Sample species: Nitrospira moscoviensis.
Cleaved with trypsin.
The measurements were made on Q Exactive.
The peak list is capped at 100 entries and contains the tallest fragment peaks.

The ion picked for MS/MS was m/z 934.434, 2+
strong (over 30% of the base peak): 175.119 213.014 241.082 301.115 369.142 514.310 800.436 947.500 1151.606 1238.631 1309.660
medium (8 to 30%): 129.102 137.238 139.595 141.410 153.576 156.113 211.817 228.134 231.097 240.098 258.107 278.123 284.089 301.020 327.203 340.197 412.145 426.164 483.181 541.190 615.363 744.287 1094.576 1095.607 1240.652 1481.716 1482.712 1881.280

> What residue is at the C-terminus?
It is arginine (R).

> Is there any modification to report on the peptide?
No, none to report.

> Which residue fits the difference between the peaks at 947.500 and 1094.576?
The distance between the peaks is 147.076, which fits the residue mass of phenylalanine (F), 147.068.

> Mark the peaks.
800.436 (y8); 514.310 (y4); 947.500 (y9); 1238.631 (y12); 175.119 (y1); 1151.606 (y11); 369.142 (b3-H2O); 241.082 (b2-H2O); 301.115 (internal-QGD); 1309.660 (y13); 615.363 (y5); 1482.712 (y15 isotope); 1094.576 (y10); 1481.716 (y15); 231.097 (a2); 240.098 (internal-EQ-H2O); 340.197 (internal-PNK); 541.190 (b5-H2O); 426.164 (b4-H2O); 258.107 (internal-EQ)

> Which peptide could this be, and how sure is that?
EEQGDASGFFGGATPNKR - 98%

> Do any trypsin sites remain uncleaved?
The count is 1, after K17.

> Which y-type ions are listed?
y1, y4, y5, y8, y9, y10, y11, y12, y13 and y15.

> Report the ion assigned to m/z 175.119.
Assignment for m/z 175.119: y1, i.e. the last residue (R), charge 1+.

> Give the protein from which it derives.
Putative Vitamin B12 transporter BtuB (NITMOv2_1830, A0A0K2GBC1), residues 378 to 395.